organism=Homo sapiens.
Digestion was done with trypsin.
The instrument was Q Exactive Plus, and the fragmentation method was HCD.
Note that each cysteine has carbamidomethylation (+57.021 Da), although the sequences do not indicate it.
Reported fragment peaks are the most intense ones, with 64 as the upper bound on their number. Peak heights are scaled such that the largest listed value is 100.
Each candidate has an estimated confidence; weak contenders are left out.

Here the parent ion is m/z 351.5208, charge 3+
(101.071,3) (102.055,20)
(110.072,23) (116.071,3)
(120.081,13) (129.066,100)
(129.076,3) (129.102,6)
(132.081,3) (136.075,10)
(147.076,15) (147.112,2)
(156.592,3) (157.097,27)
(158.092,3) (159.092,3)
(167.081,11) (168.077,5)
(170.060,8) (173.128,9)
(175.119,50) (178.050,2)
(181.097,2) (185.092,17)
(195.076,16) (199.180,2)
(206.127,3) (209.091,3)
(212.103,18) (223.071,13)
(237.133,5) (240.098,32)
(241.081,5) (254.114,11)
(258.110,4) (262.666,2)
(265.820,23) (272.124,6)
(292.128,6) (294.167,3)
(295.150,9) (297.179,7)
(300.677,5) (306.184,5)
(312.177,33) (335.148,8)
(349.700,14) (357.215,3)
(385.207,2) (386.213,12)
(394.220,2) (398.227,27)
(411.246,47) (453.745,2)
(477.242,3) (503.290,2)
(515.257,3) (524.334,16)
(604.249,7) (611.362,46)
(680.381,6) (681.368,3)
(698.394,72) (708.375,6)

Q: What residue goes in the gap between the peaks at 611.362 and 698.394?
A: The two peaks differ by 87.032; this matches serine (S), residue mass 87.032.

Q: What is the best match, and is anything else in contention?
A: EQPSSIVHR
ID confidence: near certain

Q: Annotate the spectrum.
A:
101.071 imm. Q
102.055 a1
110.072 imm. H
156.592 y2^2
157.097 PS-CO internal
158.092 y1-NH3
167.081 PS-H2O internal
175.119 y1
185.092 PS internal
206.127 y3^2
237.133 VH internal
240.098 b2-H2O
241.081 b2-NH3
254.114 PSS-H2O internal
258.110 b2
262.666 y4^2
265.820 y7^3
272.124 PSS internal
294.167 y2-H2O
295.150 y2-NH3
297.179 y5-H2O^2
306.184 y5^2
312.177 y2
349.700 y6^2
385.207 PSSI internal
394.220 y3-NH3
398.227 y7^2
411.246 y3
453.745 y8-NH3^2
524.334 y4
611.362 y5
680.381 y6-H2O
681.368 y6-NH3
698.394 y6